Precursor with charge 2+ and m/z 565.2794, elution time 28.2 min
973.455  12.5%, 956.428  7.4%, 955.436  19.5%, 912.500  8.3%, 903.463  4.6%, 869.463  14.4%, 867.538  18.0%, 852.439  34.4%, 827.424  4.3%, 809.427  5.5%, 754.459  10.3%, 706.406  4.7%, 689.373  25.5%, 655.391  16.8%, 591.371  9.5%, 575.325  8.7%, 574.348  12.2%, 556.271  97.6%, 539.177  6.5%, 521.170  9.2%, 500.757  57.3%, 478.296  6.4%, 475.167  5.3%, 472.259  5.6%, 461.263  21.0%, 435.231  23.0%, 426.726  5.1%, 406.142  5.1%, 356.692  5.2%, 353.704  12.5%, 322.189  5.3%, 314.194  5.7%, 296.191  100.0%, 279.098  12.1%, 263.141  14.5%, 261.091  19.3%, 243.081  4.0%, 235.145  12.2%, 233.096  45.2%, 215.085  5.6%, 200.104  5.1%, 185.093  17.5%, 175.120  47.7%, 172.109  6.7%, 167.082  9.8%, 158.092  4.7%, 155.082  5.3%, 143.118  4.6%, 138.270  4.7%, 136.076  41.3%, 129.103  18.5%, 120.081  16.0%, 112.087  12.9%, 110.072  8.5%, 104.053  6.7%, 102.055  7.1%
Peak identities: 175.120: y1 +R; 478.296: y3 +FR; 591.371: y4 +I; 296.191: y4++; 706.406: y5 +D; 353.704: y5++; 869.463: y6 +Y; 435.231: y6++; 500.757: y7++ +M; 261.091: b2 +EM; 539.177: b4 +YD; 955.436: b7 +IFR; 158.092: y1-NH3; 314.194: y2-NH3; 461.263: y3-NH3; 574.348: y4-NH3; 689.373: y5-NH3; 852.439: y6-NH3; 426.726: y6-NH3++; 243.081: b2-H2O; 406.142: b3-H2O; 521.170: b4-H2O; 102.055: a1; 233.096: a2; 556.271: precursor-H2O++; 279.098: int YD; 104.053: imm(M); 112.087: imm(R-NH3); 120.081: imm(F); 136.076: imm(Y)
ID: EMYDIFRR
Probability: 0.99
Modifications: none
Share of listed intensity explained: 75%
Bonds covered: 6 of 7
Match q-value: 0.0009
Protein match: DUF499 domain-containing protein (GFC01_12375, A0A6N7ISI3)

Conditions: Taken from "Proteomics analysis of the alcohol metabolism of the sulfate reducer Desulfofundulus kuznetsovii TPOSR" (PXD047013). Sampled organism(s): Desulfofundulus sp. TPOSR. Conditions of this sample: strain: TPOSR (DSM 110707); genome: GCF_011393055.1; material: cells; treatment: lactate (20 mM) as electron donor; time: mid-exponential phase. Digested with trypsin. The fragmentation method was HCD, and the measurements were made on Orbitrap Exploris 480.